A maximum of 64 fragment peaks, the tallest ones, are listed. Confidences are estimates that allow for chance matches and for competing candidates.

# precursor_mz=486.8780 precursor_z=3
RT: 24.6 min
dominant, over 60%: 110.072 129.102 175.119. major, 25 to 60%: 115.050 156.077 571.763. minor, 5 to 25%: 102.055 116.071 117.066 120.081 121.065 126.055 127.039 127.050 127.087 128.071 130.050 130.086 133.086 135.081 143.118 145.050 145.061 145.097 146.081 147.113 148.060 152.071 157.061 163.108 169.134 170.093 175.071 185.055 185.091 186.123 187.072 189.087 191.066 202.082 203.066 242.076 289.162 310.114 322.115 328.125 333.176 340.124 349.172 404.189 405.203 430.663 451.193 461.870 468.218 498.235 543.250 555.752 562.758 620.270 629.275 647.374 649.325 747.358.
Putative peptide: GGSDGGGSHRKEGEE, fairly confident, 90%
Modifications: none; Molecular formula: C55H87N21O26; Calculated mass: 1457.6131 Da; Precursor mass error: -0.6 ppm; Intensity explained: 30%; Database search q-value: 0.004; Protein match: CD99 antigen (CD99, P14209); Location: 106-120; Organism: Homo sapiens; Neutral mass: 1457.612 Da; Stretches of unproven order: G6-H9, R10-E14
Fragment ions: imm. E 102.055, imm. H 110.072, b2 115.050, y1-H2O 130.050, y1 148.060, b3 202.082, y10^2 543.250, y11-H2O^2 562.758, y11^2 571.763, y12-H2O^2 620.270, y12^2 629.275, y6 747.358

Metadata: Species sampled: Homo sapiens. Recorded for this sample: material: urine; method: CE-MS/MS, Orbitrap Velos, positive mode, HCD. The peptides were not produced by a protease digestion step.